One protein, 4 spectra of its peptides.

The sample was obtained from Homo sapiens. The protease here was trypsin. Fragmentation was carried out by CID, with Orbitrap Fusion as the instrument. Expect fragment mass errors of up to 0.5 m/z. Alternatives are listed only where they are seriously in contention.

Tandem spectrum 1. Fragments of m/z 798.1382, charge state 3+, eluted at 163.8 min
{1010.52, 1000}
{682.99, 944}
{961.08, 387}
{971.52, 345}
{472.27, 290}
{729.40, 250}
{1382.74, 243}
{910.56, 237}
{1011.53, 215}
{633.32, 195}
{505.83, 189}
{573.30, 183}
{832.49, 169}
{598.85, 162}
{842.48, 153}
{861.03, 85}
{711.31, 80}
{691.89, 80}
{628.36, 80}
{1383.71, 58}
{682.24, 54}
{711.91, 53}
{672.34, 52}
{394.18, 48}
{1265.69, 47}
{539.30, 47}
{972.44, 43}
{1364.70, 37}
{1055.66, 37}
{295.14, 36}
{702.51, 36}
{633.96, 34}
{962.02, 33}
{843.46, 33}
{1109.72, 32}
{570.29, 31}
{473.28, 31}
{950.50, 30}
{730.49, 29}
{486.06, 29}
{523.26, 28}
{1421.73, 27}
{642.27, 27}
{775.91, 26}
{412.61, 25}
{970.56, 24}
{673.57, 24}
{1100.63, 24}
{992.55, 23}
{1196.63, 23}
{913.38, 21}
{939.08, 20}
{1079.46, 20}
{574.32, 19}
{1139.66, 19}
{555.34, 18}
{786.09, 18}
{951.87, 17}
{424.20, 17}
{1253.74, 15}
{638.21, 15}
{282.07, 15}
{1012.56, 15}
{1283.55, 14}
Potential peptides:
1) (+229.16)-SVLVTIEPAGSVPALGVTPTVR - 0.99
Fragment assignments: y10 at 1010.52; b12-H2O^2 at 682.99; b18^2 at 961.08; b7 at 971.52; y4 at 472.27; y7 or b5 at 729.40; b12 at 1382.74; b17^2 at 910.56; y10+i at 1011.53; b11-H2O^2 at 633.32; y10^2 at 505.83; y5 at 573.30; y17^2 or b15^2 at 832.49; y12^2 at 598.85; y8 or b6 at 842.48; b16^2 at 861.03; y15^2 or y7-H2O at 711.31; b12^2 at 691.89; b4 at 628.36; b12+i at 1383.71; y6 at 672.34; b11-H2O at 1265.69; b7+i at 972.44; b12-H2O at 1364.70; y15-H2O^2 at 702.51; y4+i at 473.28; y15 at 1421.73; b11^2 at 642.27; b21-H2O^2 at 1100.63; y10-H2O at 992.55; y9 at 913.38; y5+i at 574.32; b9 at 1139.66; y13 at 1253.74

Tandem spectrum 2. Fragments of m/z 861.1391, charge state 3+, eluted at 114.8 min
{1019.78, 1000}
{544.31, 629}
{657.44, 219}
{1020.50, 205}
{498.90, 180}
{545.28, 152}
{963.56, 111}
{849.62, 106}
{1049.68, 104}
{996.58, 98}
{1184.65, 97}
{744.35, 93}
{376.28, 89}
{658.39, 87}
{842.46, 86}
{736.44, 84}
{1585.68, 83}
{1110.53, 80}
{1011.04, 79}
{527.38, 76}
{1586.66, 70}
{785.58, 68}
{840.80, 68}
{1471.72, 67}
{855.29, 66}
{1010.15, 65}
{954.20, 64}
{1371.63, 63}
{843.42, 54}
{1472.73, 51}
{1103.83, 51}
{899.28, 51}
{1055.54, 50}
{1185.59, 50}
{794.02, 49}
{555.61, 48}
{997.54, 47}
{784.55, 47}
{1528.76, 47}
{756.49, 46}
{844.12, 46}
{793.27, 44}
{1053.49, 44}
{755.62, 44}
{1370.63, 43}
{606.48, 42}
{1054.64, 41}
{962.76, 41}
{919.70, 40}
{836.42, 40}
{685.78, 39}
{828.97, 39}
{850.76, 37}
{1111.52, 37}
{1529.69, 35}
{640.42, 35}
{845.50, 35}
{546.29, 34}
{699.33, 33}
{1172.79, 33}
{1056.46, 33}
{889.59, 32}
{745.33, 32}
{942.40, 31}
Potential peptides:
1) (+229.16)-ATGSPTPTLEWTGGPGGQLPAK(+229.16) - 0.99
Fragment assignments: b19^2 at 1019.78; y3 at 544.31; y4 at 657.44; y8^2 at 498.90; y3+i at 545.28; y8 at 996.58; b10 at 1184.65; b6 at 744.35; y1 at 376.28; y4+i at 658.39; y6 at 842.46; b12^2 at 736.44; b14 at 1585.68; y10 at 1110.53; b14+i at 1586.66; y5 at 785.58; b12 at 1471.72; y6+i at 843.42; b12+i at 1472.73; b9 at 1055.54; b10+i at 1185.59; y8+i at 997.54; b13 at 1528.76; b14^2 at 793.27; b11 at 1370.63; y11^2 at 606.48; y16^2 at 919.70; b11^2 at 685.78; y10+i at 1111.52; b13+i at 1529.69; y4-NH3 at 640.42; y12^2 at 699.33; b9+i at 1056.46; b6+i at 745.33; b8 at 942.40

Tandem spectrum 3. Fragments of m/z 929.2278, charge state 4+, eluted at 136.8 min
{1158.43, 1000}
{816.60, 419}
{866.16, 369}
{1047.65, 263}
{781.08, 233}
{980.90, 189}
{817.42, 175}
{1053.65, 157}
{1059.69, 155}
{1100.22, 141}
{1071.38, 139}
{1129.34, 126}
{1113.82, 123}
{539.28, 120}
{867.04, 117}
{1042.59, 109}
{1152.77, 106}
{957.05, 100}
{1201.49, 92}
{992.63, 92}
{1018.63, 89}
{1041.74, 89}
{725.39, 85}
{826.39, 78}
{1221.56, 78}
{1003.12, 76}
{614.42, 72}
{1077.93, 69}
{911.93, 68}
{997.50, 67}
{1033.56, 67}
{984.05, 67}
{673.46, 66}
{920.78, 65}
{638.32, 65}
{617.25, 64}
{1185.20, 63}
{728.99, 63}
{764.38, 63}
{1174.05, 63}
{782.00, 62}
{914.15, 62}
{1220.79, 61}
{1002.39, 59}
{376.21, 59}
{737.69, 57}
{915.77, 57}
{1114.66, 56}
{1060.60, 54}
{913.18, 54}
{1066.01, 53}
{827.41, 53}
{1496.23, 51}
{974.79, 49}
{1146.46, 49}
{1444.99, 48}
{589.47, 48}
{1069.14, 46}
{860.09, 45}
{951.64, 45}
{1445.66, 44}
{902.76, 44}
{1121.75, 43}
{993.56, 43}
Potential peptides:
1) IESSSASLANGHTLDLNC(+57.02)LVASQAPHTITWYK(+229.16) - 0.99
Fragment assignments: y12^2 at 816.60; y13^2 at 866.16; y11^2 at 781.08; y24^3 at 980.90; y16^2 at 1059.69; y28^3 at 1100.22; b31^3 at 1113.82; y2 at 539.28; y23^3 at 957.05; b19^2 at 992.63; y3 at 725.39; y4 at 826.39; y9^2 at 673.46; b23^2 at 1185.20; b24^2 at 1220.79; y1 at 376.21; y4+i at 827.41; y7^2 at 589.47

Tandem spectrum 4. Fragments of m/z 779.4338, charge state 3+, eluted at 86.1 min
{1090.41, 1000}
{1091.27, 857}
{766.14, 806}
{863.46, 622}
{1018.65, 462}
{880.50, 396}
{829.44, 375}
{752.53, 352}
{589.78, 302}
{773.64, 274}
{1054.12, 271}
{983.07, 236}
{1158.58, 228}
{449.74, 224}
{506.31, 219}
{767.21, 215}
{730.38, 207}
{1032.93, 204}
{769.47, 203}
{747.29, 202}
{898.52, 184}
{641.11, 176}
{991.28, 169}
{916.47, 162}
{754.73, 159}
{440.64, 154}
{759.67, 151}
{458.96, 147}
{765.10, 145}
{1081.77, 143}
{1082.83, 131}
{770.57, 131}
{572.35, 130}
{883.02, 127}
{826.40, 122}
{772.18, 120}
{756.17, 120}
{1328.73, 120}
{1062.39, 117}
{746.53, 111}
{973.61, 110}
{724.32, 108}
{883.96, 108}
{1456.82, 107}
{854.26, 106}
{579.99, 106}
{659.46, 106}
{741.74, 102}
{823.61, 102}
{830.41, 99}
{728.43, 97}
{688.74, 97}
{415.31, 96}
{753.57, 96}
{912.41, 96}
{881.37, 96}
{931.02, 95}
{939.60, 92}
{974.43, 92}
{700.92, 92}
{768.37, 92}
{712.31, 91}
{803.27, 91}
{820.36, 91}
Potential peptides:
1) (+229.16)-AASISAVSLEVAQPGPSNRPR - 0.99
Fragment assignments: y20^2 at 1018.65; y8 at 880.50; b7 at 829.44; y11^2 at 589.78; precursor-H2O^3 at 773.64; y19^2 at 983.07; b10 at 1158.58; b6 at 730.38; b19^2 at 1032.93; b8 at 916.47; b20^2 at 1081.77; b4 at 572.35; y17^2 at 883.02; b12 at 1328.73; b13 at 1456.82; b10^2 at 579.99; b5 at 659.46; b7+i at 830.41; y8+i at 881.37; y18^2 at 939.60

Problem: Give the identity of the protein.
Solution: Basement membrane-specific heparan sulfate proteoglycan core protein (HSPG2, P98160).